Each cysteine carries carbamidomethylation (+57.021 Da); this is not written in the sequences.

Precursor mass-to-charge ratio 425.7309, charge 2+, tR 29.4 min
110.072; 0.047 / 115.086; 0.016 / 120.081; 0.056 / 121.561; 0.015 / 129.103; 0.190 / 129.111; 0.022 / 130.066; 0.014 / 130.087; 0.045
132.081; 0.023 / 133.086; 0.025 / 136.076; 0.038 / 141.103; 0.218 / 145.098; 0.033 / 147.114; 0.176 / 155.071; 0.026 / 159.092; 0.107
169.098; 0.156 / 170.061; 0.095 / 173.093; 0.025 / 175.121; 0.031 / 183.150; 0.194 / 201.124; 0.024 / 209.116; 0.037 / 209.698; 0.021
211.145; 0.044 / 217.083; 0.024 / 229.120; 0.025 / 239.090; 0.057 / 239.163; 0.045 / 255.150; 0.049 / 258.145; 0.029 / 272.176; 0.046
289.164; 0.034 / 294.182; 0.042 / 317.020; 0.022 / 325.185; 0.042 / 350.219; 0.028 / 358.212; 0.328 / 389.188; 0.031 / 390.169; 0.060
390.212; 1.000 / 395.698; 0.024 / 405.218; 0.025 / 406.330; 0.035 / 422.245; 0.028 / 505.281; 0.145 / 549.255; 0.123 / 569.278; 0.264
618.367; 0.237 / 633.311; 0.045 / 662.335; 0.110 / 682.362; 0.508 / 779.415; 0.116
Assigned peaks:
147.114  y1+
294.182  y2+
422.245  y3+
569.278  y4+
682.362  y5+
779.415  y6+
390.212  y6++
169.098  b2+
129.103  y1-H2O+
130.087  y1-NH3+
405.218  y3-NH3+
505.281  y4-CH4SO+
618.367  y5-CH4SO+
358.212  y6-CH4SO++
141.103  a2+
183.150  internal PL-CO
211.145  internal PL
389.188  internal LM(+15.99)Q
633.311  internal PLM(+15.99)QF
120.081  imm. F
Candidates:
#1 APLM(+15.99)QFK: 0.99
Mods: oxidation on M4; Chemical formula: C39H63N9O10S; Monoisotopic mass: 849.4419 Da; Precursor mass error: +6.3 ppm; Cleavages seen: 6 of 6; Source protein: tRNA (guanine(27)-N(2))-dimethyltransferase (TRMT1L, Q7Z2T5); Protein positions: 679-685; Taxon: Homo sapiens; Precursor neutral mass: 849.447 Da; Residues the ladder does not order: none

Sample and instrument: Taxon: Homo sapiens. These are HCD spectra.